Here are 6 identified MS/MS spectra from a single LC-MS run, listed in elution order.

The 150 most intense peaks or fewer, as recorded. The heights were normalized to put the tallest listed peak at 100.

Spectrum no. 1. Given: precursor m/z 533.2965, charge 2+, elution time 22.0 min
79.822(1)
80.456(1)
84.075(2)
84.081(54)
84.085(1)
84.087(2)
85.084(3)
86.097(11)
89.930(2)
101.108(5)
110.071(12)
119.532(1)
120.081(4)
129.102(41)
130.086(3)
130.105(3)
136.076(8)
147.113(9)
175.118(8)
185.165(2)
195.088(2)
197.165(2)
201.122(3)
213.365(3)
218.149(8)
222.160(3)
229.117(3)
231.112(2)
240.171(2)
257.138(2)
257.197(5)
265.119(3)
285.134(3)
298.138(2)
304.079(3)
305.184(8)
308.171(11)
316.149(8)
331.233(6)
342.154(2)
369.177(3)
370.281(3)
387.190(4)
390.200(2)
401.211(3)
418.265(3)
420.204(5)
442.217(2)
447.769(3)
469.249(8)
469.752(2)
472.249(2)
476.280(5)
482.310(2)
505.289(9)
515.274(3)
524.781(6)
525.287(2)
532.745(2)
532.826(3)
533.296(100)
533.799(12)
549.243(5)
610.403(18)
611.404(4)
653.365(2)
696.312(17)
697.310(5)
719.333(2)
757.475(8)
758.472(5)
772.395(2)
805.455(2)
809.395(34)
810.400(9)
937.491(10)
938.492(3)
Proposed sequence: KKLFEMNR
How sure: 99%
Modified residues: none
Theoretical neutral mass: 1064.5801 Da
Mass error: -1.5 ppm
Share of listed intensity explained: 56%
Bond coverage: 6 of 7
Neutral mass: 1064.578 Da
Fragment ions: y1 = 175.118, y3 = 420.204, y4 = 549.243, y5 = 696.312, y6 = 809.395, y7 = 937.491, y7++ = 469.249, b2 = 257.197, b3 = 370.281, b2-NH3 = 240.171, a1 = 101.108, parent-NH3++ = 524.781, parent++ = 533.296, internal-LFE = 390.200, immonium K-NH3 = 84.081, immonium L/I = 86.097, immonium F = 120.081, immonium K-NH3 isotope = 85.084, y7++ isotope = 469.752, parent-NH3++ isotope = 525.287, parent++ isotope = 533.799, y5 isotope = 697.310, y6 isotope = 810.400, y7 isotope = 938.492

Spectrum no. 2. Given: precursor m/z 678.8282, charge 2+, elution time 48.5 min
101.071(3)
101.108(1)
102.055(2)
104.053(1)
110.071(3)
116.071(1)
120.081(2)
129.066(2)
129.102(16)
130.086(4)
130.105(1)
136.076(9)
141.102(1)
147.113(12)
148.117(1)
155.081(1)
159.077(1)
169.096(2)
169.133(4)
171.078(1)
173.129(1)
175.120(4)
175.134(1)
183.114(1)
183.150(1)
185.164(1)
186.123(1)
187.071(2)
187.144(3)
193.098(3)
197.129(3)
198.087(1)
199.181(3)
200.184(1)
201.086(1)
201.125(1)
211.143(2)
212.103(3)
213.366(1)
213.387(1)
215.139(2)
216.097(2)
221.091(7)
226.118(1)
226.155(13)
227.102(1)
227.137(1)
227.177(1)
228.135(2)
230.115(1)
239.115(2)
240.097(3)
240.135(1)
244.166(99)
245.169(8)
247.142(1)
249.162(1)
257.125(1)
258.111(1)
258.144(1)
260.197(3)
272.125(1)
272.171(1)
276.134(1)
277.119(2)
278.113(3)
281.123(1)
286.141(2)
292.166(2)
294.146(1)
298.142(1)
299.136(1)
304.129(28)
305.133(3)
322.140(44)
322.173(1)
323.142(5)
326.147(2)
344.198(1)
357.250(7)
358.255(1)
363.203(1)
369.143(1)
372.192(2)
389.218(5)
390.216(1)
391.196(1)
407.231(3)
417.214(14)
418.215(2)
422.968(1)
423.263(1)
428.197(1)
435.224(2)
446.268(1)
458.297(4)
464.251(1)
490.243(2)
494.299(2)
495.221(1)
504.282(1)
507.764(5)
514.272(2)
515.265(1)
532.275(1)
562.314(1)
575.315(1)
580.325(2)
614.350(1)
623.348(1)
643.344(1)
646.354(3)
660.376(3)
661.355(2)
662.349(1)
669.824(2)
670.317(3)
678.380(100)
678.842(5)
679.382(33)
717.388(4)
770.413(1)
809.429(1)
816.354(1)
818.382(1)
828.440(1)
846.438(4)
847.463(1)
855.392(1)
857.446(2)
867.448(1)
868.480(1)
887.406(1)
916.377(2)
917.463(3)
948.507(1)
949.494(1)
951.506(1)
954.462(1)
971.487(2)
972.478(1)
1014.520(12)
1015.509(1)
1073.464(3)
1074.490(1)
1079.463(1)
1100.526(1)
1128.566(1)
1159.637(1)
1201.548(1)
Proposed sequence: QQENSFEAYLK
How sure: 90%
Modified residues: none
Theoretical neutral mass: 1355.6357 Da
Mass error: +4.5 ppm
Share of listed intensity explained: 13%
Bond coverage: 9 of 10
Neutral mass: 1355.642 Da
Fragment ions: y1 = 147.113, y2 = 260.197, y3 = 423.263, y4 = 494.299, y5 = 623.348, y6 = 770.413, y7 = 857.446, y8 = 971.487, y9 = 1100.526, b2 = 257.125, y1-H2O = 129.102, y1-NH3 = 130.086, y8-NH3 = 954.462, b2-H2O = 239.115, b2-NH3 = 240.097, b3-NH3 = 369.143, b8-H2O = 916.377, b9-H2O = 1079.463, a1 = 101.071, parent-H2O++ = 669.824, parent-NH3++ = 670.317, immonium K = 101.108, immonium E = 102.055, immonium F = 120.081, immonium Y = 136.076, y1-H2O isotope = 130.105, y1 isotope = 148.117
Further peaks fit a co-eluting peptide: EGVIGDVYKGEAYYSNNR [z=3] - y1 = 175.120, b2 = 187.071, b3 = 286.141, y4 = 490.243, y7 = 887.406, y9 = 1073.464

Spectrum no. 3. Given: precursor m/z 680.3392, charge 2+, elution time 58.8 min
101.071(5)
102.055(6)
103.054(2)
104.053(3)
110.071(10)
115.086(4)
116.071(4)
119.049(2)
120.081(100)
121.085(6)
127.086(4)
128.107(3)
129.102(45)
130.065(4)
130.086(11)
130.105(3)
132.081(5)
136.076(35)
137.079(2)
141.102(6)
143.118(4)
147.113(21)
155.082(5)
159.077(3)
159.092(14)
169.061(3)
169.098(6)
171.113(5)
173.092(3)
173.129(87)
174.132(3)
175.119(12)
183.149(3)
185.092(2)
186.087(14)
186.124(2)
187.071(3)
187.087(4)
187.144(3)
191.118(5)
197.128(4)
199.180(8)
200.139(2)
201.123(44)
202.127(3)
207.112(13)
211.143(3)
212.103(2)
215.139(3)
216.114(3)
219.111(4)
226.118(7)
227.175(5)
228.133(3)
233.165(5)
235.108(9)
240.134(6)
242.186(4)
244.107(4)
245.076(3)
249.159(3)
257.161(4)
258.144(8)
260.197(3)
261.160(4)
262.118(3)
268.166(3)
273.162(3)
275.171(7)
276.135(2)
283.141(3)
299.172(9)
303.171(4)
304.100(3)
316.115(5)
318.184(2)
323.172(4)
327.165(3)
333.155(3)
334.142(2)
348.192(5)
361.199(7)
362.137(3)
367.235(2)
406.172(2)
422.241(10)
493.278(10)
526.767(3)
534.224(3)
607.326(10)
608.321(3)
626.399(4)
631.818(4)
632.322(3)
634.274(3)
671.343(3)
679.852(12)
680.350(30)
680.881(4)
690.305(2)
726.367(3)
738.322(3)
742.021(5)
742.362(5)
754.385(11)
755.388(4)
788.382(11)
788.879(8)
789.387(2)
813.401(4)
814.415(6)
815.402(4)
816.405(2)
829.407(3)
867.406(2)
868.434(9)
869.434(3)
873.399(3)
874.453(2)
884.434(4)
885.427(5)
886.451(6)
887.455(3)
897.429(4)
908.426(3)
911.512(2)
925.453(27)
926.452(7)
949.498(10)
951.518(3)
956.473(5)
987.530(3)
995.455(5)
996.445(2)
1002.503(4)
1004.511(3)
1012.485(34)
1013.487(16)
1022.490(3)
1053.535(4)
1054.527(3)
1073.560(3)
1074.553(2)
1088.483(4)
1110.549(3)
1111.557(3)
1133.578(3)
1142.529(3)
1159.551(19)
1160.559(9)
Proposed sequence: SLFSGNFNAFQK
How sure: 99%
Modified residues: none
Theoretical neutral mass: 1358.6619 Da
Mass error: +1.4 ppm
Share of listed intensity explained: 55%
Bond coverage: 10 of 11
Neutral mass: 1358.664 Da
Fragment ions: y1 = 147.113, y2 = 275.171, y3 = 422.241, y4 = 493.278, y5 = 607.326, y6 = 754.385, y7 = 868.434, y8 = 925.453, y9 = 1012.485, y10 = 1159.551, b2 = 201.123, b3 = 348.192, b8 = 867.406, y1-H2O = 129.102, y1-NH3 = 130.086, y2-H2O = 257.161, y2-NH3 = 258.144, y8-NH3 = 908.426, y9-NH3 = 995.455, y10-NH3 = 1142.529, a2 = 173.129, parent-H2O++ = 671.343, internal-NA = 186.087, internal-AF-CO = 191.118, internal-FS-CO = 207.112, internal-AF = 219.111, internal-LF-CO = 233.165, internal-FS = 235.108, internal-LF = 261.160, internal-NF = 262.118, internal-FQ = 276.135, internal-FNA = 333.155, internal-FSGN = 406.172, immonium Q = 101.071, immonium F = 120.081, immonium F isotope = 121.085, y1-H2O isotope = 130.105, a2 isotope = 174.132, b2 isotope = 202.127, y6 isotope = 755.388, y7 isotope = 869.434, y8 isotope = 926.452, y9 isotope = 1013.487, y10 isotope = 1160.559

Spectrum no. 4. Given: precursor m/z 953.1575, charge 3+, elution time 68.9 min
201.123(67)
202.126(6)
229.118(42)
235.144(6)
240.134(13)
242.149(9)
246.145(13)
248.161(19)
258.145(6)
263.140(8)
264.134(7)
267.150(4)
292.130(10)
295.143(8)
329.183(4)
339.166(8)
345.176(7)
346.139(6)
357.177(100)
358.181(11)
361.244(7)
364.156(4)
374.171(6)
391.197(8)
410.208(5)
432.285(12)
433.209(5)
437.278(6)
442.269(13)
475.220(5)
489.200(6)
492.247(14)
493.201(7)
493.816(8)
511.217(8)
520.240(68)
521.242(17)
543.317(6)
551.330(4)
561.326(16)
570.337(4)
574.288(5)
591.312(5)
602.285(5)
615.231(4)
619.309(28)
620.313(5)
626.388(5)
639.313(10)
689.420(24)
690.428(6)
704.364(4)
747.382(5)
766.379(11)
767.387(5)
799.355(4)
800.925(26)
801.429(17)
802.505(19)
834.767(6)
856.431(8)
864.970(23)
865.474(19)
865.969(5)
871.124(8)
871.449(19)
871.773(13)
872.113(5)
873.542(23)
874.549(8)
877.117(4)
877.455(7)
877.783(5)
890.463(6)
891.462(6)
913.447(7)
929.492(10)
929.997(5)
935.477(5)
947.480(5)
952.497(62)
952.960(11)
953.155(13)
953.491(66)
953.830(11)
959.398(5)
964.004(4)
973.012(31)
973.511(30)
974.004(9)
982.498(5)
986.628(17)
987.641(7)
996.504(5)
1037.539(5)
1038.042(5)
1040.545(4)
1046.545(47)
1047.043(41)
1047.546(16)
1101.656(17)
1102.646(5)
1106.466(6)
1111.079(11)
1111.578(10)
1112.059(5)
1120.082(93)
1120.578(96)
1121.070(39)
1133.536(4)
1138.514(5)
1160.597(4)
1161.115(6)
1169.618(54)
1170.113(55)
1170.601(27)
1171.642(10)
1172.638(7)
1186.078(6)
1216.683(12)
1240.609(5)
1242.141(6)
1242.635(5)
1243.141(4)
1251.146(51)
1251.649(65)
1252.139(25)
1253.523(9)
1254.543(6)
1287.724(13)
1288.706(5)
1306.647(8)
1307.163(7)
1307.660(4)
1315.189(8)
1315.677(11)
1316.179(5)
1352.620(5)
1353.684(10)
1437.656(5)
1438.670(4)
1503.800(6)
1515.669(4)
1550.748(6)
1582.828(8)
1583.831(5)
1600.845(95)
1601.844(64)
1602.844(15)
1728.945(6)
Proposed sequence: DLQYVFFSEKPSEADDLAIKEAITK
How sure: 99%
Modified residues: none
Theoretical neutral mass: 2856.4433 Da
Mass error: +2.6 ppm
Share of listed intensity explained: 75%
Bond coverage: 21 of 24
Neutral mass: 2856.451 Da
Fragment ions: y2 = 248.161, y3 = 361.244, y4 = 432.285, y5 = 561.326, y6 = 689.420, y7 = 802.505, y8 = 873.542, y8++ = 437.278, y9 = 986.628, y9++ = 493.816, y10 = 1101.656, y10++ = 551.330, y11 = 1216.683, y12 = 1287.724, y14 = 1503.800, y15 = 1600.845, y15++ = 800.925, y16 = 1728.945, y16++ = 864.970, y17++ = 929.492, y18++ = 973.012, y19++ = 1046.545, y20++ = 1120.082, y21++ = 1169.618, y22++ = 1251.146, y23++ = 1315.189, y23+++ = 877.117, b2 = 229.118, b3 = 357.177, b4 = 520.240, b5 = 619.309, b6 = 766.379, b7 = 913.447, y5-H2O = 543.317, y15-H2O = 1582.828, y18-H2O++ = 964.004, y19-H2O++ = 1037.539, y20-H2O++ = 1111.079, y21-H2O++ = 1160.597, y22-H2O++ = 1242.141, b3-H2O = 339.166, b5-NH3 = 602.285, a2 = 201.123, a3 = 329.183, a4 = 492.247, a5 = 591.312, parent-NH3+++ = 947.480, parent+++ = 953.155, internal-YV-CO = 235.144, internal-EK-H2O = 240.134, internal-LQ = 242.149, internal-EK = 258.145, internal-YV = 263.140, internal-QY-CO = 264.134, internal-FF-CO = 267.150, internal-QY = 292.130, internal-FF = 295.143, internal-SEK = 345.176, internal-QYV = 391.197, internal-YVF = 410.208, internal-AIKE = 442.269, internal-FFSE = 511.217, internal-PSEADD = 615.231, a2 isotope = 202.126, b3 isotope = 358.181, b4 isotope = 521.242, b5 isotope = 620.313, y6 isotope = 690.428, b6 isotope = 767.387, y15++ isotope = 801.429, y16++ isotope = 865.474, y16++ 2nd isotope = 865.969, y8 isotope = 874.549, y23+++ isotope = 877.455, y23+++ 2nd isotope = 877.783, y17++ isotope = 929.997, y18++ isotope = 973.511, y18++ 2nd isotope = 974.004, y19-H2O++ isotope = 1038.042, y19++ isotope = 1047.043, y19++ 2nd isotope = 1047.546, y20-H2O++ isotope = 1111.578, y20++ isotope = 1120.578, y21++ isotope = 1170.113, y22-H2O++ isotope = 1242.635, y22-H2O++ 2nd isotope = 1243.141, y22++ isotope = 1251.649, y15-H2O isotope = 1583.831, y15 isotope = 1601.844, y15 2nd isotope = 1602.844

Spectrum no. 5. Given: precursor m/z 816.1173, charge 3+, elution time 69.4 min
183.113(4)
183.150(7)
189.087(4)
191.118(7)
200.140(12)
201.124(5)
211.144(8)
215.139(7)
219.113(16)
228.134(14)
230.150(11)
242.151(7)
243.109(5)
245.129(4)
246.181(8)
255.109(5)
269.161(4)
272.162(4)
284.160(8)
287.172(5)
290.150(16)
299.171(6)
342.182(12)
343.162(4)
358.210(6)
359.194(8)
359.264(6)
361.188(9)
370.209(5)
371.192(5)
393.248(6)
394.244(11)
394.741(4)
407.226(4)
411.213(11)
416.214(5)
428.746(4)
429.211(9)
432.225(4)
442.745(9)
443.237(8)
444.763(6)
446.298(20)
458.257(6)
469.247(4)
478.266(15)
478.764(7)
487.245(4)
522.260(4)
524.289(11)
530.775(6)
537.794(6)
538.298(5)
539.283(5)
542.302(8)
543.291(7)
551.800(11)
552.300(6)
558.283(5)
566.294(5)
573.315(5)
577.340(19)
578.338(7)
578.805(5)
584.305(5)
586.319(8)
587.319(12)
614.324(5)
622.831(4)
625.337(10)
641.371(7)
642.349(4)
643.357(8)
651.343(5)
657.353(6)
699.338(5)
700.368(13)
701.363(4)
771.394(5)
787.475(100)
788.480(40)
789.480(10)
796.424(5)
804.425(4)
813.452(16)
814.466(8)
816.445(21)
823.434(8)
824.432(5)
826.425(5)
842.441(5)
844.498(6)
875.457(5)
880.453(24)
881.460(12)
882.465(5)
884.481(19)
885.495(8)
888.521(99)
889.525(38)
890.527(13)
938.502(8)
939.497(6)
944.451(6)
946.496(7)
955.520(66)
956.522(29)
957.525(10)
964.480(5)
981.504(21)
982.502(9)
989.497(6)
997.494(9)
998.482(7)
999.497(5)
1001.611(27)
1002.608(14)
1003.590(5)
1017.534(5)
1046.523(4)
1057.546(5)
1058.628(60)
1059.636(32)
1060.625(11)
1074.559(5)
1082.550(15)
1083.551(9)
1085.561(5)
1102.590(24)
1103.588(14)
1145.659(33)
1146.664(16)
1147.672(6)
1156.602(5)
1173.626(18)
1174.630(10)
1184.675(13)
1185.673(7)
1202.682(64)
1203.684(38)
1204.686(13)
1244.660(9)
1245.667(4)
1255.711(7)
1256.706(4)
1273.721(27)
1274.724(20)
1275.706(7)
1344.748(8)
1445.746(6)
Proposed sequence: TKEVQNIAAFAAGSGITPIMSIVK
How sure: 99%
Modified residues: none
Theoretical neutral mass: 2445.3301 Da
Mass error: -0.0 ppm
Share of listed intensity explained: 74%
Bond coverage: 20 of 23
Neutral mass: 2445.330 Da
Fragment ions: y2 = 246.181, y3 = 359.264, y4 = 446.298, y5 = 577.340, y7 = 787.475, y7++ = 394.244, y8 = 888.521, y8++ = 444.763, y9 = 1001.611, y10 = 1058.628, y11 = 1145.659, y12 = 1202.682, y13 = 1273.721, y14 = 1344.748, b2 = 230.150, b3 = 359.194, b4 = 458.257, b5 = 586.319, b6 = 700.368, b7 = 813.452, b7++ = 407.226, b8 = 884.481, b8++ = 442.745, b9 = 955.520, b9++ = 478.266, b10 = 1102.590, b10++ = 551.800, b11 = 1173.626, b11++ = 587.319, b12 = 1244.660, b12++ = 622.831, b13++ = 651.343, b15 = 1445.746, y4-NH3++ = 215.139, y12-H2O = 1184.675, y13-H2O = 1255.711, b7-NH3 = 796.424, b9-NH3 = 938.502, b10-NH3 = 1085.561, b10-NH3++ = 543.291, b11-NH3 = 1156.602, b11-NH3++ = 578.805, b12-NH3++ = 614.324, b13-H2O++ = 642.349, b16-NH3++ = 771.394, internal-SI-H2O = 183.113, internal-PI-CO = 183.150, internal-AF-CO = 191.118, internal-VQ-CO = 200.140, internal-SI = 201.124, internal-PI = 211.144, internal-AF = 219.113, internal-VQ = 228.134, internal-QN = 243.109, internal-GIT = 272.162, internal-AAF = 290.150, internal-NIA = 299.171, internal-PIM = 342.182, internal-AAFA = 361.188, internal-NIAA = 370.209, internal-PIMSI = 542.302, internal-PIMSIV = 641.371, b9++ isotope = 478.764, b10++ isotope = 552.300, y5 isotope = 578.338, y7 isotope = 788.480, y7 2nd isotope = 789.480, y8 isotope = 889.525, y8 2nd isotope = 890.527, b9-NH3 isotope = 939.497, b9 isotope = 956.522, b9 2nd isotope = 957.525, y9 isotope = 1002.608, y10 isotope = 1059.636, b10 isotope = 1103.588, y11 isotope = 1146.664, y11 2nd isotope = 1147.672, b11 isotope = 1174.630, y12-H2O isotope = 1185.673, y12 isotope = 1203.684, y12 2nd isotope = 1204.686, b12 isotope = 1245.667, y13-H2O isotope = 1256.706, y13 isotope = 1274.724

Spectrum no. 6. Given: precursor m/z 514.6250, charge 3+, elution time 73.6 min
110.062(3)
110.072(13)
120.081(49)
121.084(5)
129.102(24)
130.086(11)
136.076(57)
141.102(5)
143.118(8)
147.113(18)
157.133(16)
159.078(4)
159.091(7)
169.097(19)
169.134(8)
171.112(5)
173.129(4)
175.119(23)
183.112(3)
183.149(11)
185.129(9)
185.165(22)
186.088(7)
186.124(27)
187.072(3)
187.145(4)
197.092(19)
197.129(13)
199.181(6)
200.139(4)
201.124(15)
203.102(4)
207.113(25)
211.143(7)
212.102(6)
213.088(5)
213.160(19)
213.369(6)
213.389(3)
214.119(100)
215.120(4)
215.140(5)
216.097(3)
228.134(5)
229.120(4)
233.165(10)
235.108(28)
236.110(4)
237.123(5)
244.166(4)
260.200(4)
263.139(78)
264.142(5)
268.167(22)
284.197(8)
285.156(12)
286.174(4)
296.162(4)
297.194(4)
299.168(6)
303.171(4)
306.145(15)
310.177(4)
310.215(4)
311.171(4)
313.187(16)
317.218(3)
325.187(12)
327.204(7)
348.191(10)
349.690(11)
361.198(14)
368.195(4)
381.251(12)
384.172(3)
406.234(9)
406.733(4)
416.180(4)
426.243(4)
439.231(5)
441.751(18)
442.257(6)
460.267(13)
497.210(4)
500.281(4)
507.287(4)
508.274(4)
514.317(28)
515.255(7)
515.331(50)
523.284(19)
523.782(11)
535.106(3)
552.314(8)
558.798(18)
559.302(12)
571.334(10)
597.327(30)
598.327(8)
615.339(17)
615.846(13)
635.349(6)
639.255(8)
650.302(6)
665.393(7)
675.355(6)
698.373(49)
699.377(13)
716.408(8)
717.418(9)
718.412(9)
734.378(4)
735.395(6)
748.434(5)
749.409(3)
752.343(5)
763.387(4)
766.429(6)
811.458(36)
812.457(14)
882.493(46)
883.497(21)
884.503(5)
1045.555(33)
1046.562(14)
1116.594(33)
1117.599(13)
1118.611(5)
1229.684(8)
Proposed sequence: VNVLAYALTHVWR
How sure: 99%
Modified residues: none
Theoretical neutral mass: 1540.8514 Da
Mass error: +1.1 ppm
Share of listed intensity explained: 60%
Bond coverage: 11 of 12
Neutral mass: 1540.853 Da
Fragment ions: y1 = 175.119, y2 = 361.198, y3 = 460.267, y4 = 597.327, y4++ = 299.168, y5 = 698.373, y5++ = 349.690, y6 = 811.458, y6++ = 406.234, y7 = 882.493, y7++ = 441.751, y8 = 1045.555, y8++ = 523.284, y9 = 1116.594, y9++ = 558.798, y10 = 1229.684, y10++ = 615.339, b2 = 214.119, b3 = 313.187, y3-H2O = 442.257, b2-NH3 = 197.092, b3-NH3 = 296.162, a2 = 186.124, internal-LA-CO = 157.133, internal-LA = 185.129, internal-VL-CO = 185.165, internal-LT-CO = 187.145, internal-LT-H2O = 197.129, internal-AY-CO = 207.113, internal-VL = 213.160, internal-LT = 215.140, internal-AY = 235.108, internal-ALT-H2O = 268.167, internal-VLA = 284.197, internal-ALT = 286.174, internal-AYA = 306.145, internal-NVL = 327.204, internal-LAY = 348.191, immonium H = 110.072, immonium Y = 136.076, immonium W = 159.091, b2 isotope = 215.120, internal-AY isotope = 236.110, y6++ isotope = 406.733, y8++ isotope = 523.782, y9++ isotope = 559.302, y4 isotope = 598.327, y10++ isotope = 615.846, y5 isotope = 699.377, y6 isotope = 812.457, y7 isotope = 883.497, y7 2nd isotope = 884.503, y8 isotope = 1046.562, y9 isotope = 1117.599, y9 2nd isotope = 1118.611

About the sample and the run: The material is from Maribacter sp. MAR_2009_72. Sample conditions: strain: MAR_2009_72 (DSM 29384); material: cells; medium: HaHa_100V with 0.3 g/L casamino acids; treatment: galactose; dose: 2 g/L; time: harvest at OD600 0.25. The digestion used trypsin. The instrument was Q Exactive HF, and the fragmentation method was HCD.